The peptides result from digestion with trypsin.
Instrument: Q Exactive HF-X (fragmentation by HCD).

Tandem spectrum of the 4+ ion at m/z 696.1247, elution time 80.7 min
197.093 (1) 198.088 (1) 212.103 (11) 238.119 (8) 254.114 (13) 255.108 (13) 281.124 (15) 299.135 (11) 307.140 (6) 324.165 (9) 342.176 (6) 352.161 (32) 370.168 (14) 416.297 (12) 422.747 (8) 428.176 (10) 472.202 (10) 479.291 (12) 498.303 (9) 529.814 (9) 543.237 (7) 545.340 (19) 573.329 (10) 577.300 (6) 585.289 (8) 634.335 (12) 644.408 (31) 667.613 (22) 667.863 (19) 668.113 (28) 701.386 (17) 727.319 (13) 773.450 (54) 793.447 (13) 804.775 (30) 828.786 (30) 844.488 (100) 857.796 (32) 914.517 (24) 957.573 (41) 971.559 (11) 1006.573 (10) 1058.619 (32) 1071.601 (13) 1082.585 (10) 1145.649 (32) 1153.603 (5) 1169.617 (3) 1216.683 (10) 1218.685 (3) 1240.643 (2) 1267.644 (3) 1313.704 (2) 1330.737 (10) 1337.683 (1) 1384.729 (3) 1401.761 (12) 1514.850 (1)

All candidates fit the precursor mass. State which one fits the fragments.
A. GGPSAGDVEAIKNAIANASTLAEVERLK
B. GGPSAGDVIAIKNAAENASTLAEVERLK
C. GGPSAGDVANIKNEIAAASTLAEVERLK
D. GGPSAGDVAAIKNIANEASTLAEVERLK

Chosen: A (GGPSAGDVEAIKNAIANASTLAEVERLK).

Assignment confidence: near certain
Peak assignments:
212.103: b3
281.124: b4-H2O
299.135: b4
342.176: a5
352.161: b5-H2O
370.168: b5
416.297: y3
422.747: y7++
428.176: internal PSAGD
479.291: y8++
498.303: internal VERL
529.814: y9++
545.340: y4
573.329: y10++
644.408: y5
667.613: y26++++
667.863: y26++++ 13C
668.113: y26++++ 13C2
701.386: y13++
773.450: y6
793.447: y15++
804.775: y23+++
844.488: y7
914.517: y17++
957.573: y8
1006.573: y19++
1058.619: y9
1145.649: y10
1216.683: y11
1313.704: y12-NH3
1330.737: y12
1384.729: y13-NH3
1401.761: y13
1514.850: y14